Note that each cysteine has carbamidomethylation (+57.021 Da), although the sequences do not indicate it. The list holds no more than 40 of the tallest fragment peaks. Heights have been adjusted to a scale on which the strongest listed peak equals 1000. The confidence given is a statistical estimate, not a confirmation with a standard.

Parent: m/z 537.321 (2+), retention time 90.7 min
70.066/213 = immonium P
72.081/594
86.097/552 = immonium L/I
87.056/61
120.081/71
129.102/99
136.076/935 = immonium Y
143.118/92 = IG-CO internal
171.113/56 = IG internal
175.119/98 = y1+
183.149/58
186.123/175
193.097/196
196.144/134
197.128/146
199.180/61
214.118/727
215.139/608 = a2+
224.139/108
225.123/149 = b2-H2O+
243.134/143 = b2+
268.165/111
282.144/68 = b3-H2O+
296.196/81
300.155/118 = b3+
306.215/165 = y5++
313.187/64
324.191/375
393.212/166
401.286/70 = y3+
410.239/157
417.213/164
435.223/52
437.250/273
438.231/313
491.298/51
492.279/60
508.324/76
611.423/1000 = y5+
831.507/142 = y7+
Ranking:
  EIGYPIILR | 0.99
Mods: none; Share of listed intensity explained: 50%; Neutral mass: 1072.627 Da

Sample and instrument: Taxonomy: Cryptococcus neoformans VNI. Sample conditions: strain: clinical isolate 2807 (VNI); material: cytoplasmic protein extract of yeast cells; medium: minimal medium. Peptides were produced with trypsin as the protease. The instrument in this experiment was Q Exactive HF.